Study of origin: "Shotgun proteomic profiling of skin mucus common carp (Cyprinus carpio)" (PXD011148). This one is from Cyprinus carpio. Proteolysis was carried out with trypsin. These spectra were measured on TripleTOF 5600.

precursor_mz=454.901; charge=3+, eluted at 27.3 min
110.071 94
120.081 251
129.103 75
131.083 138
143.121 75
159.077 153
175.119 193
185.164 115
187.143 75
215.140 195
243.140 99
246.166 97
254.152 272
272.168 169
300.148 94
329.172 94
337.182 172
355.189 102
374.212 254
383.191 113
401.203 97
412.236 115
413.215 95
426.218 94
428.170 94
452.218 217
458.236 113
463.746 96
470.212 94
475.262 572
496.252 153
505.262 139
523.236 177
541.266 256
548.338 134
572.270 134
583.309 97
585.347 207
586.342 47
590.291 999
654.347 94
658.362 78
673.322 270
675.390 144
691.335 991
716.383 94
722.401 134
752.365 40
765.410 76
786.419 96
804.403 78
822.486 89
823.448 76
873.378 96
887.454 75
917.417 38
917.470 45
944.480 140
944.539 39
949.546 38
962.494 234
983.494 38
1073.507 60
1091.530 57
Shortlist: {"ASLEGTLTDTQAR": "confident, 99%"}
PTMs: none
Calculated mass: 1361.6787 Da
Bonds covered: 8 of 12
Observed mass: 1361.681 Da
Peaks accounted for: 175.119 [y_1], 374.212 [y_3], 475.262 [y_4], 590.291 [y_5], 691.335 [y_6], 962.494 [y_9], 1091.530 [y_10], 159.077 [b_2], 401.203 [b_4], 458.236 [y_4-NH3], 572.270 [y_5-H2O], 673.322 [y_6-H2O], 786.419 [y_7-H2O], 887.454 [y_8-H2O], 944.480 [y_9-H2O], 1073.507 [y_10-H2O], 254.152 [b_3-H2O], 383.191 [b_4-H2O], 541.266 [b_6-H2O], 654.347 [b_7-H2O], 131.083 [a_2], 187.143 [internal TL-CO], 215.140 [internal TL]